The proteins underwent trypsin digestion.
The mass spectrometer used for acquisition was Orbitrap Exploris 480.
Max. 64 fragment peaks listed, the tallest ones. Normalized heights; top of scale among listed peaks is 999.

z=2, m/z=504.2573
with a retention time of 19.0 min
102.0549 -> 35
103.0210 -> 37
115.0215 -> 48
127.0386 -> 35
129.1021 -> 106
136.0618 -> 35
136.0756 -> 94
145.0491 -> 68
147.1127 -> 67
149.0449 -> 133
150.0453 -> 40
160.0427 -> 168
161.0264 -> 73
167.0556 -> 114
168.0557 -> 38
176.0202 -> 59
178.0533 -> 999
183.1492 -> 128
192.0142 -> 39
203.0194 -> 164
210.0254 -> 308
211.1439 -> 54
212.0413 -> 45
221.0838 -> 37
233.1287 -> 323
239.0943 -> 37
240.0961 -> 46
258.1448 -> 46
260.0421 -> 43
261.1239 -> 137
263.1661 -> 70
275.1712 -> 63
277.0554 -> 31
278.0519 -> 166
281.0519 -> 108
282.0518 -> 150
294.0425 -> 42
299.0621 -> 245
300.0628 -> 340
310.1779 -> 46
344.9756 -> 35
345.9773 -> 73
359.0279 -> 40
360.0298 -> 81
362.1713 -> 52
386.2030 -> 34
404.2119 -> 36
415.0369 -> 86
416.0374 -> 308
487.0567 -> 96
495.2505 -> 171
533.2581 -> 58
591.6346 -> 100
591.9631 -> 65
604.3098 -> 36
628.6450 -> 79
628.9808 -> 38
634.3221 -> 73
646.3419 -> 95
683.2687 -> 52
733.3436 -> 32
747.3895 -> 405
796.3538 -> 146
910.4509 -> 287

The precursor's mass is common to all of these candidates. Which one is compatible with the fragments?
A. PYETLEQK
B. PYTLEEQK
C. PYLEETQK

B fits best. b and y ions that find a matching peak: 7 for A, 10 for B and 6 for C.

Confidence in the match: 99%
Fragment assignments: 102.05 (imm(E)), 129.10 (y1-H2O), 136.08 (imm(Y)), 147.11 (y1), 233.13 (a2), 258.14 (y2-NH3), 261.12 (b2), 275.17 (y2), 362.17 (b3), 386.20 (y3-H2O), 404.21 (y3), 495.25 (precursor-H2O++), 533.26 (y4), 646.34 (y5), 733.34 (b6), 747.39 (y6), 910.45 (y7)